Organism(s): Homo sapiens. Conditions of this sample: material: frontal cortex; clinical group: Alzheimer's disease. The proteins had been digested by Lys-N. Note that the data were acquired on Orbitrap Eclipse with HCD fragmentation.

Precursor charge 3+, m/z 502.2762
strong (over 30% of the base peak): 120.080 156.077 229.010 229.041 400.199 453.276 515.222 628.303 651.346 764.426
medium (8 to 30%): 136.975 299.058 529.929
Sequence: KFFEVILIDPFH
Est. probability: 99%
Other candidates: none close
Modifications: none | Calculated monoisotopic mass: 1503.8126 Da | Bonds covered: 6 of 11 | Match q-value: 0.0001 | Protein: Large ribosomal subunit protein eL15 (RPL15, P61313) | Protein's organism: Homo sapiens | Order taken from the database: K1-V5, P10-F11
Fragment matches:
- y1, 156.08
- y3, 400.20
- y4, 515.22
- y5, 628.30
- b5, 651.35
- b6, 764.43
- immonium F, 120.08